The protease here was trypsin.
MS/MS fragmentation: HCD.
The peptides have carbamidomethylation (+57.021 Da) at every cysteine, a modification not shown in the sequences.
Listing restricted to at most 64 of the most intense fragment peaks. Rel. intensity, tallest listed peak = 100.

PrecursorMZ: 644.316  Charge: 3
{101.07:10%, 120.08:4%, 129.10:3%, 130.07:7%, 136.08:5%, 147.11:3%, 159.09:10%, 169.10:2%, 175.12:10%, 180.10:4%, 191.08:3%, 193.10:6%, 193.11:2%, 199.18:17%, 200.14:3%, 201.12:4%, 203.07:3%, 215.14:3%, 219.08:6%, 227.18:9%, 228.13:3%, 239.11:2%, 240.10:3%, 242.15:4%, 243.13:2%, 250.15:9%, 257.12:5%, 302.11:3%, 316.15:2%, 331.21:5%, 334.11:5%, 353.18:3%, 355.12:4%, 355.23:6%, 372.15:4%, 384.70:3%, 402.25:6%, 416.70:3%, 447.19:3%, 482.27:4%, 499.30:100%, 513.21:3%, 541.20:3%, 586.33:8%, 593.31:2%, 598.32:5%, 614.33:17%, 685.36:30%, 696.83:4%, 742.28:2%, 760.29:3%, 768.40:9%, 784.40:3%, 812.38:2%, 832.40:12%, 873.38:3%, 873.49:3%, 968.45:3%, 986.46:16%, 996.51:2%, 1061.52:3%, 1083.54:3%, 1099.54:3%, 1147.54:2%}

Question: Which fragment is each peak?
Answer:
y1 +R: 175.12
y3 +GV: 331.21
y4 +A: 402.25
y5 +P: 499.30
y5++: 250.15
y6 +D: 614.33
y7 +A: 685.36
y8 +M[Oxidation]: 832.40
y8++: 416.70
y11 +SDL: 1147.54
b2 +IL: 227.18
b3 +Q: 355.23
b5 +QD: 598.32
b6 +W: 784.40
b8 +SD: 986.46
b9 +L: 1099.54
y4-NH3++: 193.11
y5-NH3: 482.27
y8-CH4SO: 768.40
y8-CH4SO++: 384.70
y10-CH4SO: 996.51
y11-CH4SO: 1083.54
b8-H2O: 968.45
a2: 199.18
internal PA: 169.10
internal M[Oxidation]A-CO: 191.08
internal SD: 203.07
internal M[Oxidation]A: 219.08
internal AGV: 228.13
internal LQ: 242.15
internal QQ: 257.12
internal DW: 302.11
internal SDL: 316.15
internal M[Oxidation]AD: 334.11
internal QQD: 372.15
internal DLM[Oxidation]A: 447.19
imm(Q): 101.07
imm(W): 159.09

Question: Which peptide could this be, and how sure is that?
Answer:
* ILQQDWSDLM[Oxidation]ADPAGVR, 0.99

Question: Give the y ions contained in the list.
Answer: y1, y3, y4, y5, y6, y7, y8 and y11.